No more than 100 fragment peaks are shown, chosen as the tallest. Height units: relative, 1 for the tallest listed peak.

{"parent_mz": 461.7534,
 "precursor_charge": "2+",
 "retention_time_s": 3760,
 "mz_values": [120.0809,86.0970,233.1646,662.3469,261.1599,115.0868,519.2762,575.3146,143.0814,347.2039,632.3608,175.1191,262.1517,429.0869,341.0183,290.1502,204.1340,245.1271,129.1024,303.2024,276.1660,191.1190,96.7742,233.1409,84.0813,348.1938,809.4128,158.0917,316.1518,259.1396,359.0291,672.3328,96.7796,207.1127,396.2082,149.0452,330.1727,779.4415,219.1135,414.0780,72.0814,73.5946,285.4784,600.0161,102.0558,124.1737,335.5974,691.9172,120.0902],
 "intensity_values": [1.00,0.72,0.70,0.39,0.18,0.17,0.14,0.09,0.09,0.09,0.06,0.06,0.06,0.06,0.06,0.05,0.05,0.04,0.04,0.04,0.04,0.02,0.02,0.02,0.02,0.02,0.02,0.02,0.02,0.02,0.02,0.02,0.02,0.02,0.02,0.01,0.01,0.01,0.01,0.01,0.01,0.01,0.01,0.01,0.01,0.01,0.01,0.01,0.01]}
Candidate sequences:
* LFSDIATR: 99%
Calculated mass: 921.4920 Da; Matched intensity: 74%; Cleavages seen: 6 of 7; Protein match: Large ribosomal subunit protein bL17 (rplQ, P20277); Protein positions: 83-90; Measured neutral mass: 921.492 Da
Marked peaks: immonium L/I at 86.0970, immonium F at 120.0809, y1-NH3+ at 158.0917, y1+ at 175.1191, a2+ at 233.1646, y2-NH3+ at 259.1396, b2+ at 261.1599, y2+ at 276.1660, int SDI at 316.1518, y3+ at 347.2039, b3+ at 348.1938, y7-H2O++ at 396.2082, y5+ at 575.3146, y6+ at 662.3469, y7+ at 809.4128

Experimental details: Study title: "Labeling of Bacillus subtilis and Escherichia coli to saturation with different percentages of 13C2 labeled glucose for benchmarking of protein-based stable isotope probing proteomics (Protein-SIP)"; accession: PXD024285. Organisms in this study: Escherichia coli and Bacillus subtilis subsp. subtilis 6051-HGW. Sample details: strain: ATCC 6051; material: cells; medium: Bacillus minimal medium with glucose; treatment: glucose-2-13C labeling; dose: 0% 13C2 glucose (natural abundance). Peptides were produced with trypsin as the protease. Run on Q Exactive Plus, fragmented with HCD.